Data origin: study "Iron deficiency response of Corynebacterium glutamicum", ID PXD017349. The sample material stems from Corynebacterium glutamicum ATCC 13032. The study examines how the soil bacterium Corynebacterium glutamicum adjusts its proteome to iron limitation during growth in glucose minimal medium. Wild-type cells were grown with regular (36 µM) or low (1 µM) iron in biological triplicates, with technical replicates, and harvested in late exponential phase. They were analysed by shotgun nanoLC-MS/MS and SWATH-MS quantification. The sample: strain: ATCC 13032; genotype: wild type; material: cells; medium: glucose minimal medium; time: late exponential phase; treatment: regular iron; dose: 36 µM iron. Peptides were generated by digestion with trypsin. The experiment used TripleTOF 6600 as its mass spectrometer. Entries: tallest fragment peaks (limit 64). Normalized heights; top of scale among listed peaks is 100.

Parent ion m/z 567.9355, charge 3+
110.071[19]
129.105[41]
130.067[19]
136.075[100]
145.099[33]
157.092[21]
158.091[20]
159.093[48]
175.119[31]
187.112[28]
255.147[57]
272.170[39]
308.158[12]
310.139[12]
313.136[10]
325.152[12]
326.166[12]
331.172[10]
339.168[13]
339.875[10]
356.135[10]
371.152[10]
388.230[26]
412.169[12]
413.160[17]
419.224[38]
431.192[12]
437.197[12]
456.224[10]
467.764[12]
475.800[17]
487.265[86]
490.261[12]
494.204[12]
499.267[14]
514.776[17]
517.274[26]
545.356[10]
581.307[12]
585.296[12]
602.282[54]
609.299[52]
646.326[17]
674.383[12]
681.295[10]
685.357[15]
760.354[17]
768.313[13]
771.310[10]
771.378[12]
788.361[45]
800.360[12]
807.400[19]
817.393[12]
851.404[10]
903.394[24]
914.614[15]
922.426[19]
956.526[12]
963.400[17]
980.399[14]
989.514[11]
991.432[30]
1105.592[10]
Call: TAQEIQQDWDTNPR (0.90)
Mods: none | Calculated monoisotopic mass: 1700.7754 Da | Backbone bonds with an ion: 6 of 13 | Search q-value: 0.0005 | Order taken from the database: T1-Q7, T11-N12
Peak assignments: 487.265 -> y4; 255.147 -> y2-NH3; 602.282 -> y5; 159.093 -> W immonium; 788.361 -> y6; 272.170 -> y2; 145.099 -> a2; 175.119 -> y1; 903.394 -> y7; 158.091 -> y1-NH3; 413.160 -> b4-NH3